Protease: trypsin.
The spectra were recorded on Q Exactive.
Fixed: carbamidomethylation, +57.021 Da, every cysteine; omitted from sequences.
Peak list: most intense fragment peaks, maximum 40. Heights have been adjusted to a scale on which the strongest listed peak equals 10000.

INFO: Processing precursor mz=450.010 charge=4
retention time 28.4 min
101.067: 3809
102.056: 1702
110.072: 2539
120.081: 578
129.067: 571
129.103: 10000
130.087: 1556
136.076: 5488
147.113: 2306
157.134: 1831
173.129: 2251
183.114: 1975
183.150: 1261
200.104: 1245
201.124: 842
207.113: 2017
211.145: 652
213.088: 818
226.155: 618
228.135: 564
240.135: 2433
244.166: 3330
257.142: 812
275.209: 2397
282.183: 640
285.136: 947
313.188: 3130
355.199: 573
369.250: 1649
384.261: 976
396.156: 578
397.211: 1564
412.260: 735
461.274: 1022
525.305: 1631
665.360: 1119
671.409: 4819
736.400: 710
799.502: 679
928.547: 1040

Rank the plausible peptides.
LAQVQETVEKPIADKK (99%)

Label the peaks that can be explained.
102.056 is E immonium, 129.103 is y1-H2O, 130.087 is y1-NH3, 147.113 is y1, 157.134 is a2, 275.209 is y2, 282.183 is internal-PIA, 313.188 is b3, 355.199 is internal-EKP, 384.261 is a4, 397.211 is internal-PIAD, 412.260 is b4, 461.274 is y4, 525.305 is internal-PIADK, 671.409 is y6, 799.502 is y7, 928.547 is y8

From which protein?
Hsp70 family protein (FUT82_10925, A0A0B7GT10, Treponema phagedenis), residues 283 to 298.